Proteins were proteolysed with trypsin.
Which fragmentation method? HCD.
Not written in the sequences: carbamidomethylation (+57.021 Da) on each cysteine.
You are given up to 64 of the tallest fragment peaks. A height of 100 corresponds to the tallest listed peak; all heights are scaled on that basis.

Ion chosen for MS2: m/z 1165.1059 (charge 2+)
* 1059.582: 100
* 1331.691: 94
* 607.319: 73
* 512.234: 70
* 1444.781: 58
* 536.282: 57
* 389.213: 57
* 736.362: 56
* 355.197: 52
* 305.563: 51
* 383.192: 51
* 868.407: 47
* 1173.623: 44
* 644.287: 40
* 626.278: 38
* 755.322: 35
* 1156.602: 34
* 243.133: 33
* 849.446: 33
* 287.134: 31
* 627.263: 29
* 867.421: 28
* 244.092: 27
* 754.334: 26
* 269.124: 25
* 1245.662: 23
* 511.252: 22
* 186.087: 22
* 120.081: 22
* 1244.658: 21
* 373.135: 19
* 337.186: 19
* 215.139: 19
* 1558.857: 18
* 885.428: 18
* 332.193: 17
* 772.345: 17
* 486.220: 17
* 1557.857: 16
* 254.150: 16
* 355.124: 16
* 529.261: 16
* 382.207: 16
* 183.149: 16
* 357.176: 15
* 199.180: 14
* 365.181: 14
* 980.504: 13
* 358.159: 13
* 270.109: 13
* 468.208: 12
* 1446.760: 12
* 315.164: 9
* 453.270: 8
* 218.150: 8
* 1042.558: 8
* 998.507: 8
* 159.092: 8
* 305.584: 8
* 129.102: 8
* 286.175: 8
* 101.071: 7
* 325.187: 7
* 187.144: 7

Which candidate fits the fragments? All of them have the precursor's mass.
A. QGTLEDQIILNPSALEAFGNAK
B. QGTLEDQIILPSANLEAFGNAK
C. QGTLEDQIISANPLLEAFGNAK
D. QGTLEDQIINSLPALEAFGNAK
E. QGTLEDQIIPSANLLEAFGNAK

C, sequence QGTLEDQIISANPLLEAFGNAK. Matches (b and y ions) = 17 for A, 17 for B, 20 for C, 17 for D and 17 for E.

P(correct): 0.99
Fragment annotation:
218.150: y2
332.193: y3
389.213: y4
536.282: y5
607.319: y6
736.362: y7
849.446: y8
1059.582: y10
1173.623: y11
1244.658: y12
1331.691: y13
1444.781: y14
1557.857: y15
186.087: b2
287.134: b3
529.261: b5
644.287: b6
772.345: b7
885.428: b8
998.507: b9
129.102: y1-H2O
315.164: y3-NH3
1042.558: y10-NH3
269.124: b3-H2O
270.109: b3-NH3
382.207: b4-H2O
383.192: b4-NH3
511.252: b5-H2O
512.234: b5-NH3
626.278: b6-H2O
627.263: b6-NH3
754.334: b7-H2O
755.322: b7-NH3
867.421: b8-H2O
868.407: b8-NH3
980.504: b9-H2O
101.071: a1
187.144: int(TL-CO)
215.139: int(TL)
243.133: int(LE)
244.092: int(DQ)
325.187: int(NPL)
355.124: int(EDQ-H2O)
357.176: int(DQI)
358.159: int(LED)
373.135: int(EDQ)
453.270: int(PLLE)
486.220: int(LEDQ)
120.081: Imm-F
1245.662: y12 13C
1558.857: y15 13C